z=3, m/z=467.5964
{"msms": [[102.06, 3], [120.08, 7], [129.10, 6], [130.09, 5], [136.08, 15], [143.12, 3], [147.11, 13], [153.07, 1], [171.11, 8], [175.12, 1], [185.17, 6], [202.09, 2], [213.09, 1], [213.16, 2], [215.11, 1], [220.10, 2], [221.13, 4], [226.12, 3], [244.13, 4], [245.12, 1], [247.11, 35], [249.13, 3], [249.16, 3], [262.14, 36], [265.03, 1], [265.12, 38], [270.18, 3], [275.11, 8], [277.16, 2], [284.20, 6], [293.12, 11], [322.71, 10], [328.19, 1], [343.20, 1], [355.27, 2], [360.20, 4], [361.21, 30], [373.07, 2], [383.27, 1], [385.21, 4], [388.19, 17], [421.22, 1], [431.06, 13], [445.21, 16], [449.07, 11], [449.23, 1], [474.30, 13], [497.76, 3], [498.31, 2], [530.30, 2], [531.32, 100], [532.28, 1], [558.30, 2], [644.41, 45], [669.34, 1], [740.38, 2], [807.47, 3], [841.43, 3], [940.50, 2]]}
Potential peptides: {"LVTFVTGEEHIR": "90%"}
Molecular formula: C63H101N17O19
Share of listed intensity explained: 5%
Cleavages seen: 5 of 11
Precursor neutral mass: 1399.767 Da
Order not fixed by the main ion series: L1-V2, T3-F4, G7-I11
Peak annotations: 102.06 imm(E) | 120.08 imm(F) | 175.12 y_1 | 185.17 a_2 | 213.16 b_2 | 421.22 y_7++ | 740.38 y_6 | 841.43 y_7 | 940.50 y_8

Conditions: The sample: material: bacterial cells; medium: meat simulation medium; time: exponential growth phase. Proteins were proteolysed with trypsin. The instrument was Q Exactive HF-X, and the fragmentation method was HCD.